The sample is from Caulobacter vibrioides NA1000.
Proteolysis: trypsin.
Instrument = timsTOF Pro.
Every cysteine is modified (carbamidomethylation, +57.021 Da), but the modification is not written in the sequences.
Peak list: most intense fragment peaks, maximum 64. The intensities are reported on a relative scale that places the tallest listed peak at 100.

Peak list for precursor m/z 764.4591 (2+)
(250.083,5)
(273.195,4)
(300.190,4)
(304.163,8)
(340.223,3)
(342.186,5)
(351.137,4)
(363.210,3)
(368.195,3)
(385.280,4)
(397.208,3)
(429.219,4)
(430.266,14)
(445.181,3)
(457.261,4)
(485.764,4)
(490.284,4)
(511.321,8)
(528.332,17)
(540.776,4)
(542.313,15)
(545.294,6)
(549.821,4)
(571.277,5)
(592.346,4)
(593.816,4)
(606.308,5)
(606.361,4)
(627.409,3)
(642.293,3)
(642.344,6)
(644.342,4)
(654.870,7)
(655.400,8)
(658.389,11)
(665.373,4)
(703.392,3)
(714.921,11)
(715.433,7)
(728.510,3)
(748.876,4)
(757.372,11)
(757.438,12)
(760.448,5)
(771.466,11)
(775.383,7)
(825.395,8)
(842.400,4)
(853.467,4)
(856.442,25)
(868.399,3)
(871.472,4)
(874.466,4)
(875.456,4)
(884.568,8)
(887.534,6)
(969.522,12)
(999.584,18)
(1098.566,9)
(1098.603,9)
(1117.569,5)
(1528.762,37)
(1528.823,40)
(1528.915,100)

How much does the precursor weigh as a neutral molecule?
1526.904 Da, found by subtracting 1.00728 from the m/z and multiplying the difference by 2.

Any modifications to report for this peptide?
Nope.

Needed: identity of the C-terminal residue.
Lysine, written K.

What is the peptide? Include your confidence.
VSTKLDLLNNLVAK (high)

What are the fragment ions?
999.584	y9
757.438	b7
771.466	y7
658.389	y6
714.921	y13 2+
1098.603	b10
884.568	y8
511.321	b5-H2O
300.190	y3-NH3
549.821	b10 2+
606.361	b11 2+

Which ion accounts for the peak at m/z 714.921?
The ion y13 2+ accounts for m/z 714.921: the last 13 residues (STKLDLLNNLVAK), charge 2+.

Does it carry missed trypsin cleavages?
1 altogether: after K4.

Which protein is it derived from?
Phosphoglycerate kinase (pgk, B8H4J9), residues 198 to 211.

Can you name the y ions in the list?
y6, y7, y8, y9 and y13.